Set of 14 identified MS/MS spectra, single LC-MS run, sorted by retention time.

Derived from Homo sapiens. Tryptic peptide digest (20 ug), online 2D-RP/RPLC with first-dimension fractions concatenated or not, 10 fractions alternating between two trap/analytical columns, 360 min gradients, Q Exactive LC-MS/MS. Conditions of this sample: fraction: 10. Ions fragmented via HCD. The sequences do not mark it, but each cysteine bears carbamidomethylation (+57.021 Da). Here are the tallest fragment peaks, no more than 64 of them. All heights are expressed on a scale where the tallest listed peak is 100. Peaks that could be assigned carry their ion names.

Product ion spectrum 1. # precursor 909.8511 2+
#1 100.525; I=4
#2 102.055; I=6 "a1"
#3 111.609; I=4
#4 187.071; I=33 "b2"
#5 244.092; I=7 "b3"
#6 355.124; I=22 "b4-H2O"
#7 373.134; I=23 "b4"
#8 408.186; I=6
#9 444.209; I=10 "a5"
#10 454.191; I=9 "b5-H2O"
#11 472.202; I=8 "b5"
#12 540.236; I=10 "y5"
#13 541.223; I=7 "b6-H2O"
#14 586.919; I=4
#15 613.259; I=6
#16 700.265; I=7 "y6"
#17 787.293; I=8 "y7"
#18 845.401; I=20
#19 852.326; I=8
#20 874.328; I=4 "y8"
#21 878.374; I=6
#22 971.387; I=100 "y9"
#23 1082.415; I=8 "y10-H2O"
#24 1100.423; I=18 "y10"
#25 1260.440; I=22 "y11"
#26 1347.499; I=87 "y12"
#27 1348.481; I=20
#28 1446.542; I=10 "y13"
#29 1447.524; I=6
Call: EGGEVSCEPSSCGPHET
Match probability: 99%
Mods: only the fixed ones; Calculated monoisotopic mass: 1817.6832 Da

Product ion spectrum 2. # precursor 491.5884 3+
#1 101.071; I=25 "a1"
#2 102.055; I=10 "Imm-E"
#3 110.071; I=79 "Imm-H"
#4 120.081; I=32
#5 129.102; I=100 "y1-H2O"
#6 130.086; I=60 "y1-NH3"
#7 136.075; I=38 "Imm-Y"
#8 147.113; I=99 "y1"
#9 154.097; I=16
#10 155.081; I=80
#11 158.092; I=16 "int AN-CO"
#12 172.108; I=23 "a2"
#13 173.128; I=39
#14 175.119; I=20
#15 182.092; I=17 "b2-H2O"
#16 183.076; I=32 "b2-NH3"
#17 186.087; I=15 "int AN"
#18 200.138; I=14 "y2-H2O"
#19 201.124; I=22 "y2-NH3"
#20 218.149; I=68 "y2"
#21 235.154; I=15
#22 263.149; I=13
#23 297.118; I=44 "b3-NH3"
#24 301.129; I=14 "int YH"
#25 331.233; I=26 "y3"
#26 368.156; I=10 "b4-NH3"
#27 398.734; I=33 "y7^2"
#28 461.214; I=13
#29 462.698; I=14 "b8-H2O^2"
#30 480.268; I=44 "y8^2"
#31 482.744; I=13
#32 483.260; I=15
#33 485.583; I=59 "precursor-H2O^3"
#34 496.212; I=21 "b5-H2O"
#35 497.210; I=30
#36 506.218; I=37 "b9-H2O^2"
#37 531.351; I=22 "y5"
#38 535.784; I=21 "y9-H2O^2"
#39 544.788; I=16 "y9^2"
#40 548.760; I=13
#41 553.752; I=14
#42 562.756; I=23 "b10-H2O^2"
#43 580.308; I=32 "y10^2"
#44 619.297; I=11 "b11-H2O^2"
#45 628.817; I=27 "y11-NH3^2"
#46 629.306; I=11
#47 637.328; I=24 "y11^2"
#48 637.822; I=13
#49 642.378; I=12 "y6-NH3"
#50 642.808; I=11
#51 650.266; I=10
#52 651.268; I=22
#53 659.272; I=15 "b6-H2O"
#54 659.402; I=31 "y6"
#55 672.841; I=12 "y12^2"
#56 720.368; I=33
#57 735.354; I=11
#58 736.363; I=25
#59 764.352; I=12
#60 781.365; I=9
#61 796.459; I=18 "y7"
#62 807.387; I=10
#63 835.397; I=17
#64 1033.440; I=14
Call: QANAEYHQSILAK
Match probability: 99%
Mods: none; Calculated monoisotopic mass: 1471.7419 Da

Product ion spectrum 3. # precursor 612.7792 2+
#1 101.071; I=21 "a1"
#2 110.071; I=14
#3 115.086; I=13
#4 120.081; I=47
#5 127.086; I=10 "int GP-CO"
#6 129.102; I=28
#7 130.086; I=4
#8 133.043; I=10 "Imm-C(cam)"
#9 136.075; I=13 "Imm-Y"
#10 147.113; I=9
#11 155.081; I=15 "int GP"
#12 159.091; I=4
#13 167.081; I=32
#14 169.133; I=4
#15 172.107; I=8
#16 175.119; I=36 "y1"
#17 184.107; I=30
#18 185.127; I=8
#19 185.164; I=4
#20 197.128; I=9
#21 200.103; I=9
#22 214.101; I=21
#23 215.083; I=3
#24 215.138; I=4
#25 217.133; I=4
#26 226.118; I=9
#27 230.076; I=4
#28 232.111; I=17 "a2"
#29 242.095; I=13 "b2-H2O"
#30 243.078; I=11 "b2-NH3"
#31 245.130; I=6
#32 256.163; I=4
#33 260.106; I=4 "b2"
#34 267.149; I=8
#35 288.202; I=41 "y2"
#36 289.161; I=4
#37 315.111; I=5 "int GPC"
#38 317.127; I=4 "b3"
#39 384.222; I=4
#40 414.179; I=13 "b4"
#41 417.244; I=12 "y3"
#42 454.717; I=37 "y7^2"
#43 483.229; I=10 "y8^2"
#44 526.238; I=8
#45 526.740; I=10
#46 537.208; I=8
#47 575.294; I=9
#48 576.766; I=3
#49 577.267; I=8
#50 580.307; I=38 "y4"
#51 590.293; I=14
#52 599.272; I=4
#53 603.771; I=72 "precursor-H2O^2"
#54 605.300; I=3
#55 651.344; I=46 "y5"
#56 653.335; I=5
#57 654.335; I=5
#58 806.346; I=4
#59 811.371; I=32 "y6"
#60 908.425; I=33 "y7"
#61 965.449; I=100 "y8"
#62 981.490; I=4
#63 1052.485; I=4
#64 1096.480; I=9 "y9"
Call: QMGPCAYEIR
Match probability: 99%
Mods: only the fixed ones; Calculated monoisotopic mass: 1223.5427 Da

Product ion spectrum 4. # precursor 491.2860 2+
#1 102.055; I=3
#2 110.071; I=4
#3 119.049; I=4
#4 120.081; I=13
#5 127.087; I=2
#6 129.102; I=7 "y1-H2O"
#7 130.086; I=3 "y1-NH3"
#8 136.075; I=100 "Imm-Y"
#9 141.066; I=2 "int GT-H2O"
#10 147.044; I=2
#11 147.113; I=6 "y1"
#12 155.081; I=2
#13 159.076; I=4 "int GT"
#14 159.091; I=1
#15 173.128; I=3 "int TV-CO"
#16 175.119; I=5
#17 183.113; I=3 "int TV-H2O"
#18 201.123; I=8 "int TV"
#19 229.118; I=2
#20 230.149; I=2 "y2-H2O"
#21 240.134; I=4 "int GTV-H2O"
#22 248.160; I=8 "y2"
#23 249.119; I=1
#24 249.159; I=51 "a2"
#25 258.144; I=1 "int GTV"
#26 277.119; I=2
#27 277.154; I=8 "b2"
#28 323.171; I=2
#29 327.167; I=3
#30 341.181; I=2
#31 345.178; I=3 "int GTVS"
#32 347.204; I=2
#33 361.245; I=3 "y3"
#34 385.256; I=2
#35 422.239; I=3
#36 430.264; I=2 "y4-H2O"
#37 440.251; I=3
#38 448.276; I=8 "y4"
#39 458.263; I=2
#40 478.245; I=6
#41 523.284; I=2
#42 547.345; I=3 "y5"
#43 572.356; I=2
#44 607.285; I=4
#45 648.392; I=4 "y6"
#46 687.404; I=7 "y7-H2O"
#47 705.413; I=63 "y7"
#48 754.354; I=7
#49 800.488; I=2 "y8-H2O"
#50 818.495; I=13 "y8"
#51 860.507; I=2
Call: YLGTVSLTK
Match probability: 99%
Mods: none; Calculated monoisotopic mass: 980.5542 Da

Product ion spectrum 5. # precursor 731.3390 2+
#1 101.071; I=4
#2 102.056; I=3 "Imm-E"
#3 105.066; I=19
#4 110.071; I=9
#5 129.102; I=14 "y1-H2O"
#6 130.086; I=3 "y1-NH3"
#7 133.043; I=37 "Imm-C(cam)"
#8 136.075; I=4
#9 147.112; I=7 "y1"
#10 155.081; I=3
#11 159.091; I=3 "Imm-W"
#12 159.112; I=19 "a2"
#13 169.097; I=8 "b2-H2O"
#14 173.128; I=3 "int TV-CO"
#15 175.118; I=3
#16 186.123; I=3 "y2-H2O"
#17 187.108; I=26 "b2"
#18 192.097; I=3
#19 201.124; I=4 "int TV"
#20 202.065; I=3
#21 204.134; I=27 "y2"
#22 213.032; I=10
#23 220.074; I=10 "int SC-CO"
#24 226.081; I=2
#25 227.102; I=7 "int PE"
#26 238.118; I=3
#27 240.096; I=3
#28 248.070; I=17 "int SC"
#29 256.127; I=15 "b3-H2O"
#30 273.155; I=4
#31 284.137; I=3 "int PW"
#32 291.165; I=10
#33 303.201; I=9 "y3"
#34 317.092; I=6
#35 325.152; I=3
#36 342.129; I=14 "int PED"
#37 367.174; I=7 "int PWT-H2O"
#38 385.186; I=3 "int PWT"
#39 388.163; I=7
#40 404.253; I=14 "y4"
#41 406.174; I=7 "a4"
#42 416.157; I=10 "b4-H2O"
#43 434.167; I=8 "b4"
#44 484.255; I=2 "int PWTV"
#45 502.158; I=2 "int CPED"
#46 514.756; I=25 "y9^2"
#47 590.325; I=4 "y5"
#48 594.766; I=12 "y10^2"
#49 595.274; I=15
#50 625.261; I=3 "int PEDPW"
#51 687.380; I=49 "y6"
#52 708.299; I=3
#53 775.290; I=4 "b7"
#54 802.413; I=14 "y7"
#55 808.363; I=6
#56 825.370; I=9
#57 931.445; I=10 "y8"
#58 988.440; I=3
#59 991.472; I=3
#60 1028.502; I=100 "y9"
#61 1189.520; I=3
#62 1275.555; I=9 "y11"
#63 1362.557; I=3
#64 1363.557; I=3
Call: VSSCPEDPWTVGK
Match probability: 99%
Mods: only the fixed ones; Calculated monoisotopic mass: 1460.6606 Da

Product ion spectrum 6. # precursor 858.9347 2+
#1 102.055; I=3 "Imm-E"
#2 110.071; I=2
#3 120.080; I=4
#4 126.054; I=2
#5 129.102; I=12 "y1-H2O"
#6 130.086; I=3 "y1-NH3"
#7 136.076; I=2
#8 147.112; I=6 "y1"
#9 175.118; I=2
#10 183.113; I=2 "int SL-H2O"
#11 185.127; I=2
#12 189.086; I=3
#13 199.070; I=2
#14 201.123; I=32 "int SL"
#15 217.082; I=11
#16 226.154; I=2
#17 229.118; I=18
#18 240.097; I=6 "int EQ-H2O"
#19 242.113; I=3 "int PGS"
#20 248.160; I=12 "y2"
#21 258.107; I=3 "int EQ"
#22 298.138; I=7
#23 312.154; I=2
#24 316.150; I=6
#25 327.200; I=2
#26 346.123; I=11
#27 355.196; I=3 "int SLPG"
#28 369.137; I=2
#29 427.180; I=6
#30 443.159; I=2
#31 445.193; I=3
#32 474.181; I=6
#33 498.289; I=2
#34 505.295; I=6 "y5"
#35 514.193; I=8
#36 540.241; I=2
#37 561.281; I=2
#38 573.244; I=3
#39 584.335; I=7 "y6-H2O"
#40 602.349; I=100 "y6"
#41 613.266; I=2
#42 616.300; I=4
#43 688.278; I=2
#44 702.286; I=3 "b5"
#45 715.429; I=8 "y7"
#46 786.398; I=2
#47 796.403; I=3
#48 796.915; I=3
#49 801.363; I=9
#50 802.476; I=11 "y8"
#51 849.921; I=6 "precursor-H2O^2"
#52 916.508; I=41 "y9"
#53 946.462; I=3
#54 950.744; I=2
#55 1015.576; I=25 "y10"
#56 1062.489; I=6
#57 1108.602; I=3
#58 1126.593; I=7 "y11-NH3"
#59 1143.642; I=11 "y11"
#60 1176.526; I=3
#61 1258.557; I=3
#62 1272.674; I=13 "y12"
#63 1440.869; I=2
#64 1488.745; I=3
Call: (ac)-ICEEQVNSLPGSITK
Match probability: 90%
Mods: acetylation on the N-terminus; Calculated monoisotopic mass: 1715.8400 Da

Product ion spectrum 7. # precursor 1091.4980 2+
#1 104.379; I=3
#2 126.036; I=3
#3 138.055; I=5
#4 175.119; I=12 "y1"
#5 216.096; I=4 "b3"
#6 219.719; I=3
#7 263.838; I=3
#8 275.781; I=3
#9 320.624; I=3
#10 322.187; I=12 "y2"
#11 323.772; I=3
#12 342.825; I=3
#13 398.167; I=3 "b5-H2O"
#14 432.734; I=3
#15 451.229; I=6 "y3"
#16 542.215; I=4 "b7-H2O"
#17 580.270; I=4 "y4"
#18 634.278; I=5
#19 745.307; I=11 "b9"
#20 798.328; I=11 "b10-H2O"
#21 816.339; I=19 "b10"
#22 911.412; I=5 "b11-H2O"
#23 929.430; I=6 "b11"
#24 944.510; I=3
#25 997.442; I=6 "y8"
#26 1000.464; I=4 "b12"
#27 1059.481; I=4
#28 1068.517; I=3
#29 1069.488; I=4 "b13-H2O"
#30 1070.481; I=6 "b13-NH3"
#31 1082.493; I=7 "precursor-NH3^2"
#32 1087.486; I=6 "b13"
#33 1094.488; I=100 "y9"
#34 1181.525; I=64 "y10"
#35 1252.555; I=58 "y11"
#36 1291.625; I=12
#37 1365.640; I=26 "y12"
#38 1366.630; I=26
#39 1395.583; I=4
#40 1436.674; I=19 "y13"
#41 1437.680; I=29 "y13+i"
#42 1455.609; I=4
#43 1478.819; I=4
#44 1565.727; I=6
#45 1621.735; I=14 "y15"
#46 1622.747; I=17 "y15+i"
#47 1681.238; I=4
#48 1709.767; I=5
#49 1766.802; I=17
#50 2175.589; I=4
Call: SAGAEGSGQALASPGSCLEEFR with an M+1 precursor
Match probability: 90%
Mods: only the fixed ones; Calculated monoisotopic mass: 2179.9804 Da

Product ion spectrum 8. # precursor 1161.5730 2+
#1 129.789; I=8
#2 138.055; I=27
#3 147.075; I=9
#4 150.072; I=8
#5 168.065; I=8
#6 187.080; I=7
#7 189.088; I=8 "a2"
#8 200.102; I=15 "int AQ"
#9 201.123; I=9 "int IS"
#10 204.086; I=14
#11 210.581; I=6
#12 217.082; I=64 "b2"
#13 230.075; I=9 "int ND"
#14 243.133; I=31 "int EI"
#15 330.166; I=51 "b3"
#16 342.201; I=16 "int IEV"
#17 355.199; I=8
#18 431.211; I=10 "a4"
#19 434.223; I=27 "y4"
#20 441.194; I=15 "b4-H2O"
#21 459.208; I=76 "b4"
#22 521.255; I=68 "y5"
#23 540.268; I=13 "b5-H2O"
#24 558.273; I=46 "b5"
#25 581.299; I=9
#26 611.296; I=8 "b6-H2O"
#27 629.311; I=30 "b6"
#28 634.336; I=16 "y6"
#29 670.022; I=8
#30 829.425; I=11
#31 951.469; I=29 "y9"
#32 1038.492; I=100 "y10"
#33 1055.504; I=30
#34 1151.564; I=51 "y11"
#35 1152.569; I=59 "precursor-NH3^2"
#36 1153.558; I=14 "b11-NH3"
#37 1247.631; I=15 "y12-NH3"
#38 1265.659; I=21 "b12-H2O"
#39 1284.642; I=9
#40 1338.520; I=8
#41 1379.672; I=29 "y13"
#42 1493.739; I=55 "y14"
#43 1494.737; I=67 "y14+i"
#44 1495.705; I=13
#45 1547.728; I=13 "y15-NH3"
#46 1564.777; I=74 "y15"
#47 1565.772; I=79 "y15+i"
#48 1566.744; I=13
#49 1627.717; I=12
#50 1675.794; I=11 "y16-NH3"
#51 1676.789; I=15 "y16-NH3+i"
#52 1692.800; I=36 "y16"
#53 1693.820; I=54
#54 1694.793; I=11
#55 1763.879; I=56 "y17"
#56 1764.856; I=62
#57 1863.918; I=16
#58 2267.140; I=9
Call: SEIEVAQANDIISSTEISSAEK with an M+1 precursor
Match probability: 85%
Mods: none; Calculated monoisotopic mass: 2320.1282 Da

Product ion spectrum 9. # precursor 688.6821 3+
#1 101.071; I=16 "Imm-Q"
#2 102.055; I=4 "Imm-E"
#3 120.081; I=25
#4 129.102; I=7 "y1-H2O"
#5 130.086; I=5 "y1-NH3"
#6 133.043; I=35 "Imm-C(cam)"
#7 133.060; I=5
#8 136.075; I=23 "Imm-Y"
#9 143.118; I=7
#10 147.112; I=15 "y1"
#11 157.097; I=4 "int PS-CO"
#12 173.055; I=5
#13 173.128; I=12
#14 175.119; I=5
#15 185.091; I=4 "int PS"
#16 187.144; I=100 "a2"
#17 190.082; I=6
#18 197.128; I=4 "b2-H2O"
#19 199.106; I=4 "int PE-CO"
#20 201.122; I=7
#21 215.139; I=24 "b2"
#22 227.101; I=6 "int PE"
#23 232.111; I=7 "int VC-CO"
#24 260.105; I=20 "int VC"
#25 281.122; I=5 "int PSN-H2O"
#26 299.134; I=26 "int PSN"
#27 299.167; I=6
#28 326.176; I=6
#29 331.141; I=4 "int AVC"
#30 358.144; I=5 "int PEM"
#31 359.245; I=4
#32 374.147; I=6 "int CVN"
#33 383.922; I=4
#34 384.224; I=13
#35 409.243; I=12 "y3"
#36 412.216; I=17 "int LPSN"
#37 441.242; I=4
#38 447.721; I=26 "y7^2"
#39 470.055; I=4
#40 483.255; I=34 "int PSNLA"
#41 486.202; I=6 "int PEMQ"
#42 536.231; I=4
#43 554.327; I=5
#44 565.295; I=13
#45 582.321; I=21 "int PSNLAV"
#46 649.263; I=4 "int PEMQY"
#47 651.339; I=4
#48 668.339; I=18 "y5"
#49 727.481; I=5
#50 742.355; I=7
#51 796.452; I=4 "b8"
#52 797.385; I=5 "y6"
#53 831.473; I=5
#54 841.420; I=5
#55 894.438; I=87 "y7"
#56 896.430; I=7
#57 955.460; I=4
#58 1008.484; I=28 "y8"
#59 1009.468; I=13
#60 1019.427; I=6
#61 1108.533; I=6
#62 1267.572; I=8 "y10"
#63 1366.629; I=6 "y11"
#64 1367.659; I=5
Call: TLPSNLAVCVNPEMQYVK with an M+1 precursor
Match probability: 90%
Mods: only the fixed ones; Calculated monoisotopic mass: 2062.0227 Da

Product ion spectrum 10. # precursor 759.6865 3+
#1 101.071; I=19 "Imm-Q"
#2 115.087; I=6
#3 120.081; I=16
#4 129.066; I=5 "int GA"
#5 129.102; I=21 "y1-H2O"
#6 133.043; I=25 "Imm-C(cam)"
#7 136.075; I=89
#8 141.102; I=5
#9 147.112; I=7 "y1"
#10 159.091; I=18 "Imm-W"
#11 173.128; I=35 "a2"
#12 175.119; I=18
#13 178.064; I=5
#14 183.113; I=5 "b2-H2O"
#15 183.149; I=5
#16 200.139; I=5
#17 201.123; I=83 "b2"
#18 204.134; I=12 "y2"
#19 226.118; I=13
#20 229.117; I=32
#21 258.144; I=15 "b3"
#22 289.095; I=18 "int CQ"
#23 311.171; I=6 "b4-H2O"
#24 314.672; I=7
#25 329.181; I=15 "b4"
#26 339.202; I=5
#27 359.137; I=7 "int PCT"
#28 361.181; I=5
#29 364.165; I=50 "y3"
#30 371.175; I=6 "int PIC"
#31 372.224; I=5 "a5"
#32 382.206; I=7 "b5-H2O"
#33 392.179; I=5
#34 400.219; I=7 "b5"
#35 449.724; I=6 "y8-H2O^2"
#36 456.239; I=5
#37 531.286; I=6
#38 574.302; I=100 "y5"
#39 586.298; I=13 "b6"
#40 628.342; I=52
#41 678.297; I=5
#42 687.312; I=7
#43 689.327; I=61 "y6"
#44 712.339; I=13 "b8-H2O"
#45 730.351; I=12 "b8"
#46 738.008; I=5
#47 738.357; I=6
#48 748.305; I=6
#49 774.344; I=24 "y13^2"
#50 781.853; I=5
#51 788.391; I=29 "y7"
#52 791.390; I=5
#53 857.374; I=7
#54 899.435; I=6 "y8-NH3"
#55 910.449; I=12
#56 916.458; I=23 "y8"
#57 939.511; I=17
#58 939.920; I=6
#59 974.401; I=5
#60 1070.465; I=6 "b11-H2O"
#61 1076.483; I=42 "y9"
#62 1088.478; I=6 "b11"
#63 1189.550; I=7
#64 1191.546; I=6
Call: SLGAAWGSPCTLCQVDPICGK
Match probability: 99%
Mods: only the fixed ones; Calculated monoisotopic mass: 2276.0388 Da

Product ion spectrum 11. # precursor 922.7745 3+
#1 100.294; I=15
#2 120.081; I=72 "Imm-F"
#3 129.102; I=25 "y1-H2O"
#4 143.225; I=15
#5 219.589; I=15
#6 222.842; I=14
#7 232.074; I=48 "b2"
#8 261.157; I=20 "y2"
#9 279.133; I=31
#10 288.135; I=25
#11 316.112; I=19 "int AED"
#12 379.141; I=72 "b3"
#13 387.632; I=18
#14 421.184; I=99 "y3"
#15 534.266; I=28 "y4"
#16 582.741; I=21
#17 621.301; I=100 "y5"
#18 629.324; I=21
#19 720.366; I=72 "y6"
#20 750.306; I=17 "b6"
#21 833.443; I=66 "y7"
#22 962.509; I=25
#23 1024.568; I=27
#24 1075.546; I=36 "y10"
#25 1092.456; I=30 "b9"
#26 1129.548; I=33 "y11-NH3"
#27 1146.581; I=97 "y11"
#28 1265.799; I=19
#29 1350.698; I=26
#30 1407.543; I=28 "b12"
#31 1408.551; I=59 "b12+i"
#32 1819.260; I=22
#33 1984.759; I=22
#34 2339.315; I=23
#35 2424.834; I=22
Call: ACFWGQDQVAEDLVANGALVSICNK with an M+1 precursor
Match probability: 90%
Mods: only the fixed ones; Calculated monoisotopic mass: 2764.2949 Da

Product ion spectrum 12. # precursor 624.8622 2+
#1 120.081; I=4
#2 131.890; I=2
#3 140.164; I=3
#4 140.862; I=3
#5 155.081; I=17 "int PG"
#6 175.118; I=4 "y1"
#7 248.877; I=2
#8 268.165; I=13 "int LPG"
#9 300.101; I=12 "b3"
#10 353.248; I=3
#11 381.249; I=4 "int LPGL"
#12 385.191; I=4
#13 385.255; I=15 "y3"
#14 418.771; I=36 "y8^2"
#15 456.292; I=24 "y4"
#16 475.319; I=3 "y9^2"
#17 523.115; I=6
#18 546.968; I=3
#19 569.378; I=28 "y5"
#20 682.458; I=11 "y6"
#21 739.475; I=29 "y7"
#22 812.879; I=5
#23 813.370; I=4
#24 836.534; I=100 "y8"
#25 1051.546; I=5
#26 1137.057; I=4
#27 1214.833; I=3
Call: (pyro)-QGMLPGLLAPLR
Match probability: 99%
Mods: cyclisation to pyroglutamate on the N-terminus; Calculated monoisotopic mass: 1247.7060 Da

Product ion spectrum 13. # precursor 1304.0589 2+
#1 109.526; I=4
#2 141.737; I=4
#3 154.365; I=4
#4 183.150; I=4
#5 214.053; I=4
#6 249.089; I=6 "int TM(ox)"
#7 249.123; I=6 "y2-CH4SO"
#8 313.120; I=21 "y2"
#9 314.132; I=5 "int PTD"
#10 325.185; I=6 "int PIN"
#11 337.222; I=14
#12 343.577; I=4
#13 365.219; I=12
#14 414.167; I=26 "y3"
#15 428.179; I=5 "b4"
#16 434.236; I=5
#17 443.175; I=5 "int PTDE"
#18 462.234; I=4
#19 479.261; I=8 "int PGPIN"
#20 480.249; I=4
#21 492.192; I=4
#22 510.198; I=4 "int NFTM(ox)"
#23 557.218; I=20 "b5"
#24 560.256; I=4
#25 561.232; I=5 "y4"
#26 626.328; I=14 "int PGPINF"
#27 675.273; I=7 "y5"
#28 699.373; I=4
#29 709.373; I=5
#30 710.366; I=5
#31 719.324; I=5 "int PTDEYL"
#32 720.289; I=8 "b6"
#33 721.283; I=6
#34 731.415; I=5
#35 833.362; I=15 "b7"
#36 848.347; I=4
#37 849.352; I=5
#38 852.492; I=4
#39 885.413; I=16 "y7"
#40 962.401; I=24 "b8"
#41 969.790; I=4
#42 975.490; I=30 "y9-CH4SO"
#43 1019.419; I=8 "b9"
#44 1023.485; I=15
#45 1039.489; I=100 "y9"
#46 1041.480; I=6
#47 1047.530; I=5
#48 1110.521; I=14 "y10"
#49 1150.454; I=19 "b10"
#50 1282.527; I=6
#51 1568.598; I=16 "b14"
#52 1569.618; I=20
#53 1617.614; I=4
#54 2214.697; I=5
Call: NPTDEYLEGMMSEAPGPINFTM(ox)F
Match probability: 99%
Mods: oxidation on M22; Calculated monoisotopic mass: 2606.1015 Da

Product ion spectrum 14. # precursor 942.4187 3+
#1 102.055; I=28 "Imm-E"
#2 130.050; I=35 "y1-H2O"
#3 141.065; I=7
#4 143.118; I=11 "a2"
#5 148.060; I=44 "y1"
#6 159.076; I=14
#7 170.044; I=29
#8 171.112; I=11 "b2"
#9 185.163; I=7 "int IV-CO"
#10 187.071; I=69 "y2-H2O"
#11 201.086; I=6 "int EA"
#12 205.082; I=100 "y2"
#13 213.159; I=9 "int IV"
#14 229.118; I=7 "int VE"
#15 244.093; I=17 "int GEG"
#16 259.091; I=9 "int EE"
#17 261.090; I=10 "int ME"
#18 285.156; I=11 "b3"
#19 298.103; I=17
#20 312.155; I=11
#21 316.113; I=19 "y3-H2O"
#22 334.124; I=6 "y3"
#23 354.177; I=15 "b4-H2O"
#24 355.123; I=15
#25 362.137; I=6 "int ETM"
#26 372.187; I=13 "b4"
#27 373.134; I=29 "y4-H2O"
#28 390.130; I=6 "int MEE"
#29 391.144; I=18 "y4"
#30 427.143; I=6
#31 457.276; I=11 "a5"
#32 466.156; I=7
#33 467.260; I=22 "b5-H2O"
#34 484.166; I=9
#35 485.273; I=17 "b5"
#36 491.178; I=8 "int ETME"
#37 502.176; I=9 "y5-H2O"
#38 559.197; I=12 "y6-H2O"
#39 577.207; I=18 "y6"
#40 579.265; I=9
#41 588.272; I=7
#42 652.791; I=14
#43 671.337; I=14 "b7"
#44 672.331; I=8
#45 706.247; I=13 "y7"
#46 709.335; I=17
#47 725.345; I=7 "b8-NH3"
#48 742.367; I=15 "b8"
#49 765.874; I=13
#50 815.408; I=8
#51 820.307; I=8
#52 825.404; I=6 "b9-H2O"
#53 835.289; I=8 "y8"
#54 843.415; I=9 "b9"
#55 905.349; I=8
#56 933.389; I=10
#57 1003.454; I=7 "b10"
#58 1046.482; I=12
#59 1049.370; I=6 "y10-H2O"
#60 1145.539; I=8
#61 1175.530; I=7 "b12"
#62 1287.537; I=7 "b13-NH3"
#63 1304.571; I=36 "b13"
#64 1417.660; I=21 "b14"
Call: AVNSLGEATCTAELIVETMEEGEGEGE
Match probability: 99%
Mods: only the fixed ones; Calculated monoisotopic mass: 2824.2267 Da